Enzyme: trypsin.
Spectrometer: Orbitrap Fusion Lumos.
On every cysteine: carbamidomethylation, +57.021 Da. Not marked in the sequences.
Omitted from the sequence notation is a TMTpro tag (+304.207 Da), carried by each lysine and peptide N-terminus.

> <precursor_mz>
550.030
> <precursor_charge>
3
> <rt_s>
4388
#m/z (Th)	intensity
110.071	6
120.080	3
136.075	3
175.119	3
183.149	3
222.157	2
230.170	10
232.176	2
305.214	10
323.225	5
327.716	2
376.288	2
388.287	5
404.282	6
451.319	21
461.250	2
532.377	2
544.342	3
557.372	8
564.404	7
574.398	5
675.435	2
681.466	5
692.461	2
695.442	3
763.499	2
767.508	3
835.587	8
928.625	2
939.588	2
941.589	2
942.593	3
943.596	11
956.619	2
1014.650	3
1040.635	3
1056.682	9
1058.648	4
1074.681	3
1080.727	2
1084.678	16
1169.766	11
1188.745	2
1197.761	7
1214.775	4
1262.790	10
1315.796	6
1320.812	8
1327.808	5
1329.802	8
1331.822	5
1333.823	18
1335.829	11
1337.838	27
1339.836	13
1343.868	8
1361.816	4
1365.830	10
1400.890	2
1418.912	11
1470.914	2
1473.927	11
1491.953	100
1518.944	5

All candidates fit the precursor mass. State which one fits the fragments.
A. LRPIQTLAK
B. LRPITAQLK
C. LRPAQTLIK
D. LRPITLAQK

B = LRPITAQLK.

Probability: 0.99
Annotated peaks: 451.319 = y1; 1084.678 = b7; 1169.766 = a8; 305.214 = intact tag; 1056.682 = a7; 557.372 = b2-NH3; 1197.761 = b8; 564.404 = y2; 574.398 = b2; 767.508 = b4-NH3; 1074.681 = y7; 928.625 = a6; 956.619 = b6; 763.499 = y4; 939.588 = b6-NH3; 692.461 = y3; 675.435 = y3-NH3; 327.716 = b3-NH3++